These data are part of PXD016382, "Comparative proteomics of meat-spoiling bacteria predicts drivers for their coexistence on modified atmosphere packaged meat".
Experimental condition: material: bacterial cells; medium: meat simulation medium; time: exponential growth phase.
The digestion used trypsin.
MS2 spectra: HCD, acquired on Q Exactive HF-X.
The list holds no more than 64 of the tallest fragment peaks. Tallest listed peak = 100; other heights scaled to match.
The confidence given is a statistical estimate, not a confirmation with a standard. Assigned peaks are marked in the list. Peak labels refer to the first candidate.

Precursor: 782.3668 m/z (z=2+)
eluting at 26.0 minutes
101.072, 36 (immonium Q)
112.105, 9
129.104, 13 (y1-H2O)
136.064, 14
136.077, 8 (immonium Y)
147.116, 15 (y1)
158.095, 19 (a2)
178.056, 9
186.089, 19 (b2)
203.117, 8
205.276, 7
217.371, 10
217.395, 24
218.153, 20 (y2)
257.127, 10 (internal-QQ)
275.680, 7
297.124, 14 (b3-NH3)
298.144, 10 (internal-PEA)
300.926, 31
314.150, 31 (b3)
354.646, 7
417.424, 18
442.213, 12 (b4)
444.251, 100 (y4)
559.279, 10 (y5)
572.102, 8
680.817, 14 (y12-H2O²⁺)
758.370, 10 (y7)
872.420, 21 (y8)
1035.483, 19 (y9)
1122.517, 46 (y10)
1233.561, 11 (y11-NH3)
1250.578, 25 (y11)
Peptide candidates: {"NAQQSYNQADPEAK": 0.99}
PTMs: none
Calculated mass: 1562.6961 Da
Mass error: +14.7 ppm
Explained intensity: 75%
Bonds covered: 10 of 13
Precursor neutral mass: 1562.719 Da